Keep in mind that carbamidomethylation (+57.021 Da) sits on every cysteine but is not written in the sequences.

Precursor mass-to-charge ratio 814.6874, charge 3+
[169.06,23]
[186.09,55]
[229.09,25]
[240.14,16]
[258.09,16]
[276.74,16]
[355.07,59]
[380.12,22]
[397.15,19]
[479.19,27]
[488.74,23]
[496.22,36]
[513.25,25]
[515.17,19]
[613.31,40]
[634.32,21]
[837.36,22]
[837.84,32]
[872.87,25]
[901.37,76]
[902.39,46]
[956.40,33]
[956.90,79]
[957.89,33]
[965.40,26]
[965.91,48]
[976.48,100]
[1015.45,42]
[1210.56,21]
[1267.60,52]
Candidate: GQNNVQGACDMGSFPHEFAGYR (prob. 90%)
Calculated mass: 2441.0277 Da | Precursor mass error: +5.2 ppm | Matched intensity: 68% | Bonds covered: 9 of 21 | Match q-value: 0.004 | Protein: Formate dehydrogenase major subunit (SAMN05444581_101434, A0A1I3WC20) | Order taken from the database: G1-Q2, N3-V5, C9-M11, S13-F14, P15-E17, F18-R22
Annotated peaks:
169.06: b2-NH3
186.09: b2
229.09: int. NN
397.15: b4-NH3
488.74: y8++
496.22: b5-NH3
513.25: b5
613.31: y5
837.36: y14++
872.87: y15++
901.37: y16++
956.40: y17-H2O++
956.90: y17-NH3++
965.40: y17++
965.91: y17++ iso1
976.48: y8
1210.56: y10
1267.60: y11

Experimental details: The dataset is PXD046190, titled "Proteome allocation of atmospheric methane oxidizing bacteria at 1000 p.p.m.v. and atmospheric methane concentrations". Organisms in this study: Methylocystis rosea SV97 and Methylocapsa palsarum. Conditions of this sample: strain: MG08; material: cells from filter culture. Proteins were digested with trypsin. The instrument in this experiment was Orbitrap Exploris 480; ions were fragmented by HCD.